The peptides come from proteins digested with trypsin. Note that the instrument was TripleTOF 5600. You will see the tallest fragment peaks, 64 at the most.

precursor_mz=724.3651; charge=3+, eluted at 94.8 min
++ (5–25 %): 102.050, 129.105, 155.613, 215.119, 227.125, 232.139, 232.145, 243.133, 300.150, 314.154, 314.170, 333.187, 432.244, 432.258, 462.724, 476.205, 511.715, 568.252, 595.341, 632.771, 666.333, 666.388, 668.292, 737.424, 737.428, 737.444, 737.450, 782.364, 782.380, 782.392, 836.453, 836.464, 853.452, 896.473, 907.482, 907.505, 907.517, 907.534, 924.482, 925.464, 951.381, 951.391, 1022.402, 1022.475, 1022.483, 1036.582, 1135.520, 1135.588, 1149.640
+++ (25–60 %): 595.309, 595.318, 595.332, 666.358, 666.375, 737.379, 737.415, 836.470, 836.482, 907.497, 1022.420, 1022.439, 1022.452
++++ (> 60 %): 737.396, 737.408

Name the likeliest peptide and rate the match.
RGLGGET[+79.9663]EAALEAVAAYVTGR (confidence 99%)

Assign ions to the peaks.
[(232.139, "y2"), (333.187, "y3"), (432.258, "y4"), (595.318, "y5"), (666.358, "y6"), (737.396, "y7"), (836.464, "y8"), (907.497, "y9"), (1149.640, "y11"), (951.391, "b9"), (476.205, "b9++"), (1022.439, "b10"), (511.715, "b10++"), (1135.520, "b11"), (568.252, "b11++"), (632.771, "b12++"), (668.292, "b13++"), (782.380, "b8-H3PO4"), (462.724, "b10-H3PO4++"), (314.170, "ALE internal")]